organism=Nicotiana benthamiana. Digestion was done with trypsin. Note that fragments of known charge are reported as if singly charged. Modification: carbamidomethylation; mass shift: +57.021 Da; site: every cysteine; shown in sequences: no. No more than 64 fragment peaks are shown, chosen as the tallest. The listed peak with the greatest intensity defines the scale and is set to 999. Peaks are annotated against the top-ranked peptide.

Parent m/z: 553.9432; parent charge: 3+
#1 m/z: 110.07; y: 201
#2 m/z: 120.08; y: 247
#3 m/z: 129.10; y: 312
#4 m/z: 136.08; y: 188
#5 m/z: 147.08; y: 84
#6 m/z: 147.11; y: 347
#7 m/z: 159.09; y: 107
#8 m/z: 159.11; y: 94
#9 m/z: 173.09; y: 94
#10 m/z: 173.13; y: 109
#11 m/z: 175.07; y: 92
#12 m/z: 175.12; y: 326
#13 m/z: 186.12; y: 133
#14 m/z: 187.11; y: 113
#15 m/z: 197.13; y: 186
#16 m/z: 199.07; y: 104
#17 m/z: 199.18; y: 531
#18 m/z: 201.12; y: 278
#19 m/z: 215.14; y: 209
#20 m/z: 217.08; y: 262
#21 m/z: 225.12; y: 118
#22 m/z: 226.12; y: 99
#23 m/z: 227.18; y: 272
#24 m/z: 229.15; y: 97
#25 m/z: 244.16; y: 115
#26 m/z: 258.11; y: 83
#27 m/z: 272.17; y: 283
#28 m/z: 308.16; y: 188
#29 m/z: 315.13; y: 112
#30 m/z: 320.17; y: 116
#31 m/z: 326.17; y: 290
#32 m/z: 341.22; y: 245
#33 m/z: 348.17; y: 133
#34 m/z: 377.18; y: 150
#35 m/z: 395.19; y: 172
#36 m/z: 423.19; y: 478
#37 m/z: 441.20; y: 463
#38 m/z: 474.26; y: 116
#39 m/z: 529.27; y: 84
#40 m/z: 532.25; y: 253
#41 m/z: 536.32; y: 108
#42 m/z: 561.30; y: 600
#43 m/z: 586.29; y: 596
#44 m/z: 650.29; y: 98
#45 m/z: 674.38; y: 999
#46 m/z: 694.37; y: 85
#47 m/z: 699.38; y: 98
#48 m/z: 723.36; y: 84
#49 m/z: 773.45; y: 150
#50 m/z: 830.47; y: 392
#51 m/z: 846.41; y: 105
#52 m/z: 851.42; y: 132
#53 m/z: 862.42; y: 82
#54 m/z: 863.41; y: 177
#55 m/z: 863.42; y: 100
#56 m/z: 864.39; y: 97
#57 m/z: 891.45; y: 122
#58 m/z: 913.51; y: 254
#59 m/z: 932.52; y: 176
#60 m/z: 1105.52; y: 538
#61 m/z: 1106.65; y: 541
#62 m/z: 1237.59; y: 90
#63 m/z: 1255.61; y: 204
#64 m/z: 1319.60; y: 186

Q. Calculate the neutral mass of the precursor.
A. Applying (m/z − 1.00728) × 3 yields 1658.808 Da.

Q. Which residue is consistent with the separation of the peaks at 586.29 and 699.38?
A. The distance between the peaks is 113.09, which fits the residue mass of leucine or isoleucine (L/I), 113.08.

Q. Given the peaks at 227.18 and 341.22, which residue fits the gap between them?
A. Here the gap is 114.04, a match for asparagine (N) with its residue mass of 114.04.

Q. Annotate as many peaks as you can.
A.
- 175.12: y1
- 199.18: a2
- 227.18: b2
- 272.17: y2
- 341.22: b3
- 529.27: y4
- 586.29: y5
- 699.38: y6
- 846.41: y7
- 1255.61: y11-CH4SO
- 1319.60: y11

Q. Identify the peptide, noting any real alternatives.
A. LINPQTM[Oxidation]M[Oxidation]LGQEPR, probability 99%